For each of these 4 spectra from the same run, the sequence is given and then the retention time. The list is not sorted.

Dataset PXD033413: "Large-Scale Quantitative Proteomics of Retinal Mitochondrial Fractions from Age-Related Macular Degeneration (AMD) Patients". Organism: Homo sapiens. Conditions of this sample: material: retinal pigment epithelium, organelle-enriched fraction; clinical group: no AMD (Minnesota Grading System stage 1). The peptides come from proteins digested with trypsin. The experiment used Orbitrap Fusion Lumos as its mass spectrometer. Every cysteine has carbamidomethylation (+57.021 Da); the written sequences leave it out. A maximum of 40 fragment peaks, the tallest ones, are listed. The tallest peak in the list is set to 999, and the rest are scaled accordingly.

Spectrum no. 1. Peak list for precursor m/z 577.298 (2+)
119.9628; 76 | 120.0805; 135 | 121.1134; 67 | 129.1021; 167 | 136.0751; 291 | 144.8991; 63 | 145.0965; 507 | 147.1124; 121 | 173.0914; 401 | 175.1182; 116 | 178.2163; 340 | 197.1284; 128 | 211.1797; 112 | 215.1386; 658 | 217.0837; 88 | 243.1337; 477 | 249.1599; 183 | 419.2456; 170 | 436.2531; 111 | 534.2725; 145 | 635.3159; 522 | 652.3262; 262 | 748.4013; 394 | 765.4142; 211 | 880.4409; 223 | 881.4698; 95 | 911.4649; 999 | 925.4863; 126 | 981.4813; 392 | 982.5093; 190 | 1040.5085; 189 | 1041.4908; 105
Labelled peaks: y1 = 175.1182, y3 = 419.2456, y4 = 534.2725, y5 = 635.3159, y6 = 748.4013, y7 = 911.4649, y8 = 1040.5085, b2 = 243.1337, a2 = 215.1386, internal-TD = 217.0837, immonium Y = 136.0751
Interpretation: LEYLTDIMR - 0.99
Recorded at 94.8 min

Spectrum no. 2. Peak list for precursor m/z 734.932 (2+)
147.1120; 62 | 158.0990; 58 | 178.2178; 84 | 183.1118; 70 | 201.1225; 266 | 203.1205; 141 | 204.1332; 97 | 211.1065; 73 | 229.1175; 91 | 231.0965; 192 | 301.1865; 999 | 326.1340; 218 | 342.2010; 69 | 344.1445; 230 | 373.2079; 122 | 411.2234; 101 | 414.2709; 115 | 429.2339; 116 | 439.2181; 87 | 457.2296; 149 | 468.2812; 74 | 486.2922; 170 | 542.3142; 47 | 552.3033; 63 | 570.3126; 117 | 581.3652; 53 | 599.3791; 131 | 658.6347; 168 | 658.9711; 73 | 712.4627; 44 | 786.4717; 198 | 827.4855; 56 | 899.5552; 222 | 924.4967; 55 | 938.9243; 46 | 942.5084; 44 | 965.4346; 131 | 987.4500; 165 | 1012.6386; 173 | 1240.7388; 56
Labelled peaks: y1 = 147.1120, y2 = 204.1332, y3 = 301.1865, y4 = 414.2709, y8 = 786.4717, y9 = 899.5552, y10 = 1012.6386, y12 = 1240.7388, b2 = 229.1175, b3 = 344.1445, b4 = 457.2296, b5 = 570.3126, b9 = 942.5084, y6-NH3 = 581.3652, b2-H2O = 211.1065, b3-H2O = 326.1340, b4-H2O = 439.2181, b5-H2O = 552.3033, b9-H2O = 924.4967, a2 = 201.1225, a4 = 429.2339, a5 = 542.3142, internal-DIL = 342.2010, internal-ISTA = 373.2079
Interpretation: EVDILISTALIPGK - 0.99
Recorded at 129.2 min

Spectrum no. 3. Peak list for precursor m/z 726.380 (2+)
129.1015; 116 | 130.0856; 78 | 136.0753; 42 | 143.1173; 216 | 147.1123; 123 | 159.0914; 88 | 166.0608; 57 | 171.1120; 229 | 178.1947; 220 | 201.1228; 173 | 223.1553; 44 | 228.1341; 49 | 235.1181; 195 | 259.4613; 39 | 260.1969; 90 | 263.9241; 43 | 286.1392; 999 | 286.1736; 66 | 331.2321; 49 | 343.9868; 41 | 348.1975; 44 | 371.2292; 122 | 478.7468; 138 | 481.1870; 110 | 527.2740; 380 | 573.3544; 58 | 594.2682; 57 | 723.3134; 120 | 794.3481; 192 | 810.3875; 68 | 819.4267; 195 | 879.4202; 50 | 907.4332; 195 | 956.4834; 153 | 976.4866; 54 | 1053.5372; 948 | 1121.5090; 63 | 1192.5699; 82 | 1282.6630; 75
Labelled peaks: y1 = 147.1123, y2 = 260.1969, y3 = 331.2321, y5 = 573.3544, y7 = 819.4267, y8 = 956.4834, y8 2+ = 478.7468, y9 = 1053.5372, y9 2+ = 527.2740, b2 = 171.1120, b3 = 286.1392, b11 = 1192.5699, y1-H2O = 129.1015, y1-NH3 = 130.0856, a2 = 143.1173, internal-PH = 235.1181, internal-PHMD = 481.1870, internal-PHMDI = 594.2682, internal-PHMDIE = 723.3134
Interpretation: AVDIPHMDIEALK - 0.99
Recorded at 88.6 min

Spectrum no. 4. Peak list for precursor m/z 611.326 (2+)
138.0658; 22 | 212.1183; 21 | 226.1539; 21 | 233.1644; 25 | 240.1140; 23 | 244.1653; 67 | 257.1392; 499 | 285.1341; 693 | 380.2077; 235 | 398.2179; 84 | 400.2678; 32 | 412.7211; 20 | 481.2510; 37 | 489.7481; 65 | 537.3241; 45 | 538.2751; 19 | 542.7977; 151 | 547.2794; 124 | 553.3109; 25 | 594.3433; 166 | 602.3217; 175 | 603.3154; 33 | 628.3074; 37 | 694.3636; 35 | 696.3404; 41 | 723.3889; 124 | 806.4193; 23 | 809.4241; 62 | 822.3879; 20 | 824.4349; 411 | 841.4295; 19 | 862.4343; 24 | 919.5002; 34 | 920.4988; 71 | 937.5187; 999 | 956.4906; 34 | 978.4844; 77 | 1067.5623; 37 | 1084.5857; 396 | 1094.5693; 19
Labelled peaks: y2 = 244.1653, y3 = 400.2678, y4 = 537.3241, y5 = 594.3433, y6 = 723.3889, y7 = 824.4349, y7 2+ = 412.7211, y8 = 937.5187, y9 = 1084.5857, y9 2+ = 542.7977, b2 = 285.1341, b3 = 398.2179, b5 = 628.3074, b7 = 822.3879, b8 = 978.4844, b8 2+ = 489.7481, b9 2+ = 538.2751, y2-H2O = 226.1539, y7-H2O = 806.4193, y8-NH3 = 920.4988, y9-NH3 = 1067.5623, b3-H2O = 380.2077, b4-H2O = 481.2510, a2 = 257.1392, prec-H2O 2+ = 602.3217
Interpretation: HFLTEGHRPK - 0.99
Recorded at 23.4 min